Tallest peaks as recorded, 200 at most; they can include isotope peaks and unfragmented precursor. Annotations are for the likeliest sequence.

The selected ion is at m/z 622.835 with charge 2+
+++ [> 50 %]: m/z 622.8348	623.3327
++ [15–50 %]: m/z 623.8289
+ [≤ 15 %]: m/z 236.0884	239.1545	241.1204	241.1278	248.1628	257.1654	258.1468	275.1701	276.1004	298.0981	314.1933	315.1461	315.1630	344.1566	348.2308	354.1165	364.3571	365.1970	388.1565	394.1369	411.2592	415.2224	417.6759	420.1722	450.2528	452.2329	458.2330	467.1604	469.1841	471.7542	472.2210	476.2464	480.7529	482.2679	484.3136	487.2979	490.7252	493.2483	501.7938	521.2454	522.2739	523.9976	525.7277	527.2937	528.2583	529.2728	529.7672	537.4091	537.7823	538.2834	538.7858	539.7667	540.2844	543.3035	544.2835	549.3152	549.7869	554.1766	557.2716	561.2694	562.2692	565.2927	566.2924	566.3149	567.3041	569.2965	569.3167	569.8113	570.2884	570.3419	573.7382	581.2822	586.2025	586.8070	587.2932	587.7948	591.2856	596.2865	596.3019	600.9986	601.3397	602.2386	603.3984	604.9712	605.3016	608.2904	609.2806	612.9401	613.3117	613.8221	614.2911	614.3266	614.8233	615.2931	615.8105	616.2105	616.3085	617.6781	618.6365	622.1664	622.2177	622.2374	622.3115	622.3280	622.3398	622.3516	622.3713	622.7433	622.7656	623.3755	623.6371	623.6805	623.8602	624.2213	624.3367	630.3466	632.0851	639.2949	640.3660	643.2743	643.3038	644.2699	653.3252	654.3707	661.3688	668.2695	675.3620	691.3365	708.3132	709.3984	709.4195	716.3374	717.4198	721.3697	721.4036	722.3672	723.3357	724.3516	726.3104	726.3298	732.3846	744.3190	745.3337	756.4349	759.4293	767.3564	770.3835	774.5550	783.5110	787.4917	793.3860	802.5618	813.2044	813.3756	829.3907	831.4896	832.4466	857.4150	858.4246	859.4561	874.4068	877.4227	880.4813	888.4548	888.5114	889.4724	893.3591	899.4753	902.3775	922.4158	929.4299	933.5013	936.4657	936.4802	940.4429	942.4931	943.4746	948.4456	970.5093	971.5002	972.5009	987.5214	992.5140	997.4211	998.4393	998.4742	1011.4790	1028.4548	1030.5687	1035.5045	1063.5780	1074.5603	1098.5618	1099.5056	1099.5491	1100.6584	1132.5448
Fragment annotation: y2-NH3 258.1468 | y2 275.1701 | b3 365.1970 | y4-NH3 484.3136 | b4 528.2583 | y8-NH3 2+ 529.2728 | y8 2+ 537.7823 | y8 2+ 13C 538.2834 | y8 2+ 13C2 538.7858 | b9 2+ 549.7869 | y9 2+ 566.2924 | precursor-H2O 2+ 613.8221 | precursor-H2O 2+ 13C 614.3266 | precursor-H2O 2+ 13C2 614.8233 | a5 615.2931 | precursor 2+ 622.8348 | precursor 2+ 13C 623.3327 | b5 643.2743 | a6 716.3374 | y6 717.4198 | b6-H2O 726.3298 | b6 744.3190 | b7 857.4150 | b7 13C 858.4246 | y7 880.4813 | b8 970.5093 | y8 1074.5603 | b9 1098.5618
Candidate: LGH[Carbamidomethyl]YDTLIQK (leaning, 70%) or other (doubtful, 30%)

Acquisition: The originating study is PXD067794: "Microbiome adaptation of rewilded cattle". The sample derives from Bos taurus. Conditions of this sample: material: feces; setting: rewilded free-ranging herd, forest and coastal foraging; extract: microbial cell protein, in-gel tryptic digest. Protease: trypsin. These spectra were measured on timsTOF Pro.